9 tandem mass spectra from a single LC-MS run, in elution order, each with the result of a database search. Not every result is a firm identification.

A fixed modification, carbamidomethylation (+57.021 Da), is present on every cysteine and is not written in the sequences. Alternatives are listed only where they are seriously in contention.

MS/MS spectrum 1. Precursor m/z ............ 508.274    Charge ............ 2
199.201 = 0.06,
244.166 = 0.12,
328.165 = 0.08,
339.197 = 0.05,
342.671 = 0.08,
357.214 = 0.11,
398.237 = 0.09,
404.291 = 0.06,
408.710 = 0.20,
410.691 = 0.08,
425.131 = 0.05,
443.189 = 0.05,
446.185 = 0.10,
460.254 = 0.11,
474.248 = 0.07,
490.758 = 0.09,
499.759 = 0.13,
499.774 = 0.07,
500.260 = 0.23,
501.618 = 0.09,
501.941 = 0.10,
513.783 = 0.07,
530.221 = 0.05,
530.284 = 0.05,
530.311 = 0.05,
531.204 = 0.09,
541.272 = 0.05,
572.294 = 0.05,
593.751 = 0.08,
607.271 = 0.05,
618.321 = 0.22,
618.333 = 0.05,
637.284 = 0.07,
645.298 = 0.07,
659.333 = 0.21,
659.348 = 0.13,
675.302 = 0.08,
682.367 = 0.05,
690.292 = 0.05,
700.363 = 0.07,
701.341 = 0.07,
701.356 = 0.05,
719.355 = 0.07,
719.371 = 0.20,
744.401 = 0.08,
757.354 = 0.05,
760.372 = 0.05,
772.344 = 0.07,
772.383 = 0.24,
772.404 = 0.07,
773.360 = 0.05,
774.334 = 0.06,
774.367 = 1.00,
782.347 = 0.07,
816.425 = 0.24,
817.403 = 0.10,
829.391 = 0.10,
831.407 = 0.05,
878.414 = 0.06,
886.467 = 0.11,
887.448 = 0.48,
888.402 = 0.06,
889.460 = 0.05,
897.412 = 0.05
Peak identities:
y2 +PK: 244.166
y5 +SQA: 530.284
y6 +E: 659.333
y7 +N(+0.98): 774.367
y8 +L: 887.448
b3 +KLN(+0.98): 357.214
b6 +ESQ: 701.341
b7 +A: 772.383
b3-18: 339.197
p-17(2+): 499.759
Best candidate: KLN(+0.98)ESQAPK 99%
Chemical formula: C43H74N12O16
Matched intensity: 35%
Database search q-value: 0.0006
Organism: Staphylococcus aureus
Neutral mass: 1014.533 Da
Residues the ladder does not order: S5-Q6, P8-K9

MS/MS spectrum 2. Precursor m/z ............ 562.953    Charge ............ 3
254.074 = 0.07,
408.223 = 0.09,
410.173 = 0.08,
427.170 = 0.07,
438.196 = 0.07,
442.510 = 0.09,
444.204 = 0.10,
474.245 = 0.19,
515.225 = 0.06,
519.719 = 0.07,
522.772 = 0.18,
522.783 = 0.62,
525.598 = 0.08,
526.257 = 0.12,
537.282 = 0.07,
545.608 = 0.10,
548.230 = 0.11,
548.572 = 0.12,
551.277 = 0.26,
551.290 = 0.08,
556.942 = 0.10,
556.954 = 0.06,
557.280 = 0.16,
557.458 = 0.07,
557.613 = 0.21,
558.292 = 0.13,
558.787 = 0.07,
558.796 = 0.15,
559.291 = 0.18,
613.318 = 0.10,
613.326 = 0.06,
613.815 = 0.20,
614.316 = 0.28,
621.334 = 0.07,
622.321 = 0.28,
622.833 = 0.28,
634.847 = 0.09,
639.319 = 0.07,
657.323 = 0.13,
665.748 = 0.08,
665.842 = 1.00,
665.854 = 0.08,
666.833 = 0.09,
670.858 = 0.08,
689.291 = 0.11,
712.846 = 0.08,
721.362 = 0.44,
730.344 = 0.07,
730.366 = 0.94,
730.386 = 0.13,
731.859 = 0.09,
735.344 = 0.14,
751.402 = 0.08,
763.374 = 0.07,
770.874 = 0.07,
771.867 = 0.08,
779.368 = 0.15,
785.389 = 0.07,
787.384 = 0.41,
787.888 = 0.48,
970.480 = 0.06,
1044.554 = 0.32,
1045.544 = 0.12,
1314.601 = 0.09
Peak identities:
y3 +FNK: 408.223
y8(2+): 474.245
y9 +P: 1044.554
y9(2+): 522.772
y10(2+) +A: 558.292
y11(2+) +Q: 622.321
y12(2+) +S: 665.842
y13(2+) +E: 730.366
y14(2+) +N: 787.384
b4: 444.204
b14(2+): 770.874
y6-18: 730.344
y11-18(2+): 613.318
y11-17(2+): 613.815
y12-17(2+): 657.323
y13-18(2+): 721.362
p-18(3+): 556.954
p-17(3+): 557.280
p-17(3+)+i: 557.613
y10(2+)+i: 558.796
y11-17(2+)+i: 614.316
y14(2+)+i: 787.888
Best candidate: LNESQAPKADN(-17.03)KFNK 60%
Neutral mass: 1685.837 Da

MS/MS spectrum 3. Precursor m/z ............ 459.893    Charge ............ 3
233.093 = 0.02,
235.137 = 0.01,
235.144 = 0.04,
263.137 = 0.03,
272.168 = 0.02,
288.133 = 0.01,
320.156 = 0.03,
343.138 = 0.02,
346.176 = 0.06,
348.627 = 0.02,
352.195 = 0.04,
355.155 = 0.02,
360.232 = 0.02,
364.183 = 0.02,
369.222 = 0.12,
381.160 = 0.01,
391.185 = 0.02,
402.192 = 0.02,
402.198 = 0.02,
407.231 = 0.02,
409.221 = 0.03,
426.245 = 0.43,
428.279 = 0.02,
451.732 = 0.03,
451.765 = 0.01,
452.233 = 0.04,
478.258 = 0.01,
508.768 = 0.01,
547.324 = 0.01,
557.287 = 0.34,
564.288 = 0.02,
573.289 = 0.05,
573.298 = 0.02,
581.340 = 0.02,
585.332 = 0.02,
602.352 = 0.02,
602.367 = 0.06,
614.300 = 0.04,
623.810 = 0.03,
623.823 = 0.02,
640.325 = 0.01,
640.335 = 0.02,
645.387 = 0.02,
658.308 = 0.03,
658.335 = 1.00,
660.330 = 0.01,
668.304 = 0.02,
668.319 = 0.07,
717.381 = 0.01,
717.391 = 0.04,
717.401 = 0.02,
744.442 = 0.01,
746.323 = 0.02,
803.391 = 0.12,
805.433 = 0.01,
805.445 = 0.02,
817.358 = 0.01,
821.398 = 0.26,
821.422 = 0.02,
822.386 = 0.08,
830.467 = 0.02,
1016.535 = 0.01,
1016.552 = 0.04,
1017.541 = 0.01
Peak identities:
y5: 602.367
y6 +D: 717.391
y7 +I: 830.467
y9 +DA: 1016.535
y9(2+): 508.768
y10(2+) +E: 573.289
y11(2+) +T: 623.823
b2 +MT: 233.093
y5-17: 585.332
y7-17(2+): 407.231
y10-18(2+): 564.288
y9+i: 1017.541
Best candidate: MTEDAIDGERLK 75%
Neutral mass: 1376.657 Da

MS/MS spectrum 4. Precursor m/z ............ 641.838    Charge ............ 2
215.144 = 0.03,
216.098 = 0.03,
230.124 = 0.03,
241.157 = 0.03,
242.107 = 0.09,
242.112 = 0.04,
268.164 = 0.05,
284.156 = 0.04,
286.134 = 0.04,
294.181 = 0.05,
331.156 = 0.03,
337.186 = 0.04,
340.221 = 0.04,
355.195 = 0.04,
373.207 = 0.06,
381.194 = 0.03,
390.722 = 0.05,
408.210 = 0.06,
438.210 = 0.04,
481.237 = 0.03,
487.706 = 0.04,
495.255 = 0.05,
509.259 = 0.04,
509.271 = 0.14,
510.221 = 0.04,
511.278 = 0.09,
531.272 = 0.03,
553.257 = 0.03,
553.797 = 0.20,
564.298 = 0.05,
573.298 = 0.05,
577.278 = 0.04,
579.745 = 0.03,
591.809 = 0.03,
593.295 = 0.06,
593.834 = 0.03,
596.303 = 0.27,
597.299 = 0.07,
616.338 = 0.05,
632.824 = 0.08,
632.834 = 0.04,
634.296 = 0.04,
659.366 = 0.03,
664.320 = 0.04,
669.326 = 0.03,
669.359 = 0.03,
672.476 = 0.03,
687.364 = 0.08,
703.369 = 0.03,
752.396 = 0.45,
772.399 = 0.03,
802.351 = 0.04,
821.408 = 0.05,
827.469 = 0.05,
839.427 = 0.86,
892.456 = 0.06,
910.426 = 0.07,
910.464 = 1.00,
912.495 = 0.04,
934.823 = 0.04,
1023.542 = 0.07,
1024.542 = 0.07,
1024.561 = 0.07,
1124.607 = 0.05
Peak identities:
y2 +FK: 294.181
y4 +SQ: 509.271
y5 +S: 596.303
y7 +GV: 752.396
y8 +S: 839.427
y9 +A: 910.464
y10 +L: 1023.542
y11 +T: 1124.607
b4: 373.207
b6 +AS: 531.272
b8 +GV: 687.364
y8-18: 821.408
y9-18: 892.456
y11-18(2+): 553.797
b3-18: 242.112
b4-18: 355.195
b8-18: 669.359
p-18(2+): 632.834
internal SQ: 216.098
y10+i: 1024.542
Best candidate: ASTLASGVSSQFK 75%
Neutral mass: 1281.661 Da

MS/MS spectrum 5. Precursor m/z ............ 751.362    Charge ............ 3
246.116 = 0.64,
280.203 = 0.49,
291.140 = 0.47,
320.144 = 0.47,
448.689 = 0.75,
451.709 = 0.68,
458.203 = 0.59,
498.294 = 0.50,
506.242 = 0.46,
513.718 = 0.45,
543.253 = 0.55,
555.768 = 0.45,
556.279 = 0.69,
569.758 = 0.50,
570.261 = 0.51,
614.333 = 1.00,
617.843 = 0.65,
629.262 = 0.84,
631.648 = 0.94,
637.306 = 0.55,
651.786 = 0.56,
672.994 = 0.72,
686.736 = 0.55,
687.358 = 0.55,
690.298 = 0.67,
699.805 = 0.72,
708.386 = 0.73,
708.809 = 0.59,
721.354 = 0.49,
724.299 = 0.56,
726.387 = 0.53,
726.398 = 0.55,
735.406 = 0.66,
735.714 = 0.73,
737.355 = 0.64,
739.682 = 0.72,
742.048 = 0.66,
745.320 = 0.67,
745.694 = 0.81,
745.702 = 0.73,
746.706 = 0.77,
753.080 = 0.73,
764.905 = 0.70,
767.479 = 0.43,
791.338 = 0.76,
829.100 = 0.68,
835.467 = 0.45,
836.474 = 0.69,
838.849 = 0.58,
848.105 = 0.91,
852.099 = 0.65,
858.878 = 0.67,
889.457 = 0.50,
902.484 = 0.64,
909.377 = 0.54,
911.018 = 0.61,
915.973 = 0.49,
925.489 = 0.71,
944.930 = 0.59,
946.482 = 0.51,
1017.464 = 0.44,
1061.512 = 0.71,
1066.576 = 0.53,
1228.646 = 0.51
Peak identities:
y7: 835.467
y17(2+): 1061.512
b9(2+): 569.758
b11(2+) +YD: 708.809
b16(2+): 1017.464
b11-18(2+): 699.805
b9(2+)+i: 570.261
y7+i: 836.474
Best candidate: ETEDREHQIYDYPPIFAK with an M+1 precursor 70%
Neutral mass: 2251.064 Da (M+1 peak)

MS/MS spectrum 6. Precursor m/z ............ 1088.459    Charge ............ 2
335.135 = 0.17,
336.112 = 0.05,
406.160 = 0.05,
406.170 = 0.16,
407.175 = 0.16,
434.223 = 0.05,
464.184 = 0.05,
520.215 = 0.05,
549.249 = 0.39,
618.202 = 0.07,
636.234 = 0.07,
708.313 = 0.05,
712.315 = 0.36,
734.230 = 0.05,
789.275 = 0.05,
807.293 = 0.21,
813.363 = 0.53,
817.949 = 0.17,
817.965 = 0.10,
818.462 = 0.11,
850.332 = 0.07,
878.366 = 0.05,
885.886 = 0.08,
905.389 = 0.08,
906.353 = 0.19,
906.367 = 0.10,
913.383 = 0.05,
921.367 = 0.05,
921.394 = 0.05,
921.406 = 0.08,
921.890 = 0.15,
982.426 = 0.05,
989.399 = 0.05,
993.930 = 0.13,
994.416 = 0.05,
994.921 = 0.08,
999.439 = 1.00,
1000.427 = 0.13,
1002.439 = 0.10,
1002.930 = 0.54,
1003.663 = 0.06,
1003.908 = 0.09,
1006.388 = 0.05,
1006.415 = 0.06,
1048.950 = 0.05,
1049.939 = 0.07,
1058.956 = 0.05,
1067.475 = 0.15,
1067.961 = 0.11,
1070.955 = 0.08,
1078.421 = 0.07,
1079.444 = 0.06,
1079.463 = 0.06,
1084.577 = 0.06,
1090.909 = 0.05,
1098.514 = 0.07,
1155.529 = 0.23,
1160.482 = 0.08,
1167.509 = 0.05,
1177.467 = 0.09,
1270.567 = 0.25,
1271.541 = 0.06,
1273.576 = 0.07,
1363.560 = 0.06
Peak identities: none made
Best candidate: no peptide assigned
Neutral mass: 2174.903 Da

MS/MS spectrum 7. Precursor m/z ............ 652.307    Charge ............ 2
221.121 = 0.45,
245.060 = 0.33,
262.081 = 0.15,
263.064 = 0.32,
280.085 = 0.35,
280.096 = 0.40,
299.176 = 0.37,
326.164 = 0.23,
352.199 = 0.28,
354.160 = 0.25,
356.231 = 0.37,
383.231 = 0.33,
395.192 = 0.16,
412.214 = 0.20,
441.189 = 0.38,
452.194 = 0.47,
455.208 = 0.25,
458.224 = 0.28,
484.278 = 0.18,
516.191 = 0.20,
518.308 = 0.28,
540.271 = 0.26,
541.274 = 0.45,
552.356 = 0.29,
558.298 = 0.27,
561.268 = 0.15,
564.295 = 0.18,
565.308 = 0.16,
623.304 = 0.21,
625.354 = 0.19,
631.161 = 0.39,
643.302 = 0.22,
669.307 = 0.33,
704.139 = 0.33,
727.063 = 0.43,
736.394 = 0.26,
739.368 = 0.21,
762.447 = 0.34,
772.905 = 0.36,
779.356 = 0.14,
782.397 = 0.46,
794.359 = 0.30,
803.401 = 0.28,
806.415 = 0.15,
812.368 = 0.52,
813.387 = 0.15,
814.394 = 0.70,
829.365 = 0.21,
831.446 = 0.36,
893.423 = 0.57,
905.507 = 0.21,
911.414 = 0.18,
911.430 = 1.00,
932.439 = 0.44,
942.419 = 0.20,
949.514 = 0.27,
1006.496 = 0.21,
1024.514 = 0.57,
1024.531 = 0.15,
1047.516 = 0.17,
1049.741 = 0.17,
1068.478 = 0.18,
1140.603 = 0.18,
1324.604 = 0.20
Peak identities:
y2 +CT: 280.096
y8: 932.439
b7: 812.368
b8 +V: 911.430
b9 +I: 1024.514
b7-18: 794.359
b8-18: 893.423
p-18(2+): 643.302
Best candidate: ELEPLDDVICT 80%
Neutral mass: 1302.599 Da

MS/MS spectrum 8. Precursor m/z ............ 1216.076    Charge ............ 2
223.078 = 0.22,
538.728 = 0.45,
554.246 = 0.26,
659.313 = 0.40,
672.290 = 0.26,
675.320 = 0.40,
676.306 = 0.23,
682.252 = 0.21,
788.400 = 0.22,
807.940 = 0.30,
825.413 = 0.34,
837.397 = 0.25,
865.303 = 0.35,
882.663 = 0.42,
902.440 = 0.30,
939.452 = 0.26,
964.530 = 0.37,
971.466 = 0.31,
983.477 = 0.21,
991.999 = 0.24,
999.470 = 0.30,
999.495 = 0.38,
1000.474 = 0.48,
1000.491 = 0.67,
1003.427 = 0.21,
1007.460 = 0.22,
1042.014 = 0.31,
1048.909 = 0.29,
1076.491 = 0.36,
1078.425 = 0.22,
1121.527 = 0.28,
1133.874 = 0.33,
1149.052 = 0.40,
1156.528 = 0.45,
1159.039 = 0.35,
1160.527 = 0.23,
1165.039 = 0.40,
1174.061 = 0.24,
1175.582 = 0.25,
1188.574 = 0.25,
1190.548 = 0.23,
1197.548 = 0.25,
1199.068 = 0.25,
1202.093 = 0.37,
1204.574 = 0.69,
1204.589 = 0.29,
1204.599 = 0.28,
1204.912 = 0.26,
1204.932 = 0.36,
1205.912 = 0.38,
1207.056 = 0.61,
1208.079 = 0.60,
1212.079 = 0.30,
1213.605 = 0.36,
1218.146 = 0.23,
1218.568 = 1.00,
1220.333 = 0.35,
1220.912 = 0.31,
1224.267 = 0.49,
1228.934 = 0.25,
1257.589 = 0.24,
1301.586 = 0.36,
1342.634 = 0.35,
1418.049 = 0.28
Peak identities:
y6: 788.400
y7 +N: 902.440
y8 +P: 999.495
p-18(2+): 1207.056
Best candidate: EQQNAFNEILNMPNLNEEQR 40%
Neutral mass: 2430.137 Da

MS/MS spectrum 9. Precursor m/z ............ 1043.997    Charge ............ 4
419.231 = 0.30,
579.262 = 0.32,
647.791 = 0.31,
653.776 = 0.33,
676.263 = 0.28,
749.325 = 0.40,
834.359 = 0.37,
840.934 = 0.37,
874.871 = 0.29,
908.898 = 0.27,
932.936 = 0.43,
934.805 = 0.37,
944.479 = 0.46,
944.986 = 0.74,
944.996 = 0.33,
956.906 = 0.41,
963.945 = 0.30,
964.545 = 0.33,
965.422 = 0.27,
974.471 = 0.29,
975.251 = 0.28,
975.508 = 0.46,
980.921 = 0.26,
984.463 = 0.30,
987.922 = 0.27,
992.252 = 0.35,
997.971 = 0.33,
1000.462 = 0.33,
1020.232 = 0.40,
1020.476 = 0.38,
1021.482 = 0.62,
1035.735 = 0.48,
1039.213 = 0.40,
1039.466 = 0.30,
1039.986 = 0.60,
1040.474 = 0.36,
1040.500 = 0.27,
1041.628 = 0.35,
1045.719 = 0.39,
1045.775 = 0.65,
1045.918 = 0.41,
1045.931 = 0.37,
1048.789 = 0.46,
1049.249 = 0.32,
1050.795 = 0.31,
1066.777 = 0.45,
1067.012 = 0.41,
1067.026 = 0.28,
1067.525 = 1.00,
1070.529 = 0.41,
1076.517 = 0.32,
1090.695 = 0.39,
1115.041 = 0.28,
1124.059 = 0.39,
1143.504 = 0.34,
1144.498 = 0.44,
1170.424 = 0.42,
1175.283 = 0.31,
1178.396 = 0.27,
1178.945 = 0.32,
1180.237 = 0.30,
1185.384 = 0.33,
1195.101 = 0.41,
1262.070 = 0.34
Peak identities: none made
Best candidate: none found
Neutral mass: 4171.959 Da

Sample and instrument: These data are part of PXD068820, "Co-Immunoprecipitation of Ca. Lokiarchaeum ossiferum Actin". This sample is of Candidatus Lokiarchaeum ossiferum origin. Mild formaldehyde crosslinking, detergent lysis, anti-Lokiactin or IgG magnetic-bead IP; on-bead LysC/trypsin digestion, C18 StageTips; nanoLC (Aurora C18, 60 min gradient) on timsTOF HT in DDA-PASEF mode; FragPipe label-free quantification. Conditions of this sample: material: formaldehyde-crosslinked cell lysate; treatment: anti-Lokiactin antibody pull-down; extract: immunoprecipitation, on-bead digest. Digest: trypsin. Acquisition was done on timsTOF HT.